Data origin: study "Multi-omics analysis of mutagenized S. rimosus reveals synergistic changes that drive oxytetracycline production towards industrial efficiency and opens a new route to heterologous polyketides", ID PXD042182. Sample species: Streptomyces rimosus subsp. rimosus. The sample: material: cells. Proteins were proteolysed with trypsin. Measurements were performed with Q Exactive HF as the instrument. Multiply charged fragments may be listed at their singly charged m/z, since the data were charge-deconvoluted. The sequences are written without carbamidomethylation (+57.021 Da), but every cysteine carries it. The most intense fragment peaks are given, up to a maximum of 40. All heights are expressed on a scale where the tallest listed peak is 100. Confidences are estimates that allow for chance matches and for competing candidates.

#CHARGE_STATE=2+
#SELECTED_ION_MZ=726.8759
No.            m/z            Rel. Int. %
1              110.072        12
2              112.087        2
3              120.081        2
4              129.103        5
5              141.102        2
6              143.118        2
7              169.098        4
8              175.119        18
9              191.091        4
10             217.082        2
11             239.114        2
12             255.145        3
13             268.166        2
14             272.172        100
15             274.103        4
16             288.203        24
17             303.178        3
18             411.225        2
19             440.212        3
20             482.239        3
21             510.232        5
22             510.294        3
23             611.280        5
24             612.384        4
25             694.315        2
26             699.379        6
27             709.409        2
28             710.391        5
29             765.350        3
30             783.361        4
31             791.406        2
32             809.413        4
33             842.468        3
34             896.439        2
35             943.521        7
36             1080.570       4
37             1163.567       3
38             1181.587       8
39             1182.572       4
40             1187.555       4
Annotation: y1 +R = 175.119, y2 +P = 272.172, y8 = 842.468, y9 +T = 943.521, y10 +H = 1080.570, b2 +TD = 217.082, b3 +G = 274.103, b5 +VH = 510.232, b6 +T = 611.280, b8 +TA = 783.361, b9 +L = 896.439, b12 +GID = 1181.587, y2-NH3 = 255.145, b7-H2O = 694.315, b8-H2O = 765.350, b12-H2O = 1163.567, a5 = 482.239, internal-HT = 239.114, imm(H) = 110.072, imm(R-NH3) = 112.087
Suggested sequence: TDGVHTTALGIDPR [99%]
Mods: none | Monoisotopic mass: 1451.7369 Da | Mass error: +0.3 ppm | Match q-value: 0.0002 | From protein: DUF4865 family protein (SRIMR7_34915, A0ABY3ZAK5) | Protein positions: 140-153 | Order taken from the database: T1-D2, T7-A8, G10-D12